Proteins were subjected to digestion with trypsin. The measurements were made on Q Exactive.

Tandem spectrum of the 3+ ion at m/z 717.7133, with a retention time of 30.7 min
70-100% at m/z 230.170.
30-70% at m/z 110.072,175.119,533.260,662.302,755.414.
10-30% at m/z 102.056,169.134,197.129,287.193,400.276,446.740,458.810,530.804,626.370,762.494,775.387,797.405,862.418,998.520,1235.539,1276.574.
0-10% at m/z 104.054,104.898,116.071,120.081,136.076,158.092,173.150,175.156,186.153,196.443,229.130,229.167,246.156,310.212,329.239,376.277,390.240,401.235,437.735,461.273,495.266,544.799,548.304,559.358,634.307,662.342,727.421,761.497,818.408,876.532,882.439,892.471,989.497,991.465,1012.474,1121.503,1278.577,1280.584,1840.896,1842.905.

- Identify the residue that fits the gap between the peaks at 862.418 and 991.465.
  The two peaks differ by 129.047; this matches glutamate (E), residue mass 129.043.

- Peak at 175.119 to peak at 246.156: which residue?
  A gap of 71.037 fits alanine (A), residue mass 71.037.

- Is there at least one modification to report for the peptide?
  Yes, modified as follows: a TMT 6/10/11-plex tag on the N-terminus and a TMT 6/10/11-plex tag on K10.

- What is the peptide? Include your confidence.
  (tmt)-GMDELSEEDK(tmt)LTVAR
Match probability: 99%

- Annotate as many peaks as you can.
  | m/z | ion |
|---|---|
| 102.06 | immonium E |
| 104.05 | immonium M |
| 158.09 | y1-NH3 |
| 175.12 | y1 |
| 229.13 | y2-NH3 |
| 230.17 | whole tag |
| 246.16 | y2 |
| 287.19 | b1 |
| 390.24 | a2 |
| 458.81 | y6²⁺ |
| 533.26 | b3 |
| 559.36 | y5 |
| 634.31 | a4 |
| 662.30 | b4 |
| 775.39 | b5 |
| 862.42 | b6 |
| 991.47 | b7 |
| 1235.54 | b9 |